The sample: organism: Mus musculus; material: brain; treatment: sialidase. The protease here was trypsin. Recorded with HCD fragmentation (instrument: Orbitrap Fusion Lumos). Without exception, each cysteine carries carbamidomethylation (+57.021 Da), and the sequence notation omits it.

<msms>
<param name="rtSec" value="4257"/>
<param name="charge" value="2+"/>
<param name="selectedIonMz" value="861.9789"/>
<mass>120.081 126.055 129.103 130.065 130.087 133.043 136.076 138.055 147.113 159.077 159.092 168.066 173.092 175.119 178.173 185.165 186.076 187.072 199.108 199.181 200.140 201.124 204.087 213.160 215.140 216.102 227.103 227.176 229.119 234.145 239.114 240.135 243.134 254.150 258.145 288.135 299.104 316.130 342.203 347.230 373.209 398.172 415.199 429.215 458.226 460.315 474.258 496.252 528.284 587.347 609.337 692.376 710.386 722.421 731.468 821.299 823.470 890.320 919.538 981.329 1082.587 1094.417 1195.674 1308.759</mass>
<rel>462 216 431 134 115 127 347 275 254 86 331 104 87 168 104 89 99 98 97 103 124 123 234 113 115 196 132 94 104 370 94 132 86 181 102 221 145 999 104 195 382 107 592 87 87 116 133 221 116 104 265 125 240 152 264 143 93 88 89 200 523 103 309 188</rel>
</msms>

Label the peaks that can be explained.
b2 at 316.130, b3 at 415.199, y10 at 1082.587, y1-H2O at 129.103, y3 at 373.209, imm. W at 159.092, y11 at 1195.674, y1 at 147.113, a2 at 288.135, y12 at 1308.759, y4 at 474.258, b4 at 528.284, y1-NH3 at 130.087, int EVL at 342.203, y5 at 587.347, y2-H2O at 258.145

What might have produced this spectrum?
WEVLIGSTHILTPQ[Deamidated]K [very strong, 98%]

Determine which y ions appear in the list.
y1, y3, y4, y5, y10, y11 and y12.

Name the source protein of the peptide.
Syntaxin-binding protein 1 (STXBP1, Q6R748, Gallus gallus), residues 563 to 577; number of other genes with the same peptide: 2.

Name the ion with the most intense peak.
mz=316.130; ion=b2; description=the first 2 residues (WE), charge 1+

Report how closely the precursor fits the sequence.
The m/z calculates to 861.9749, so the error is +4.7 ppm.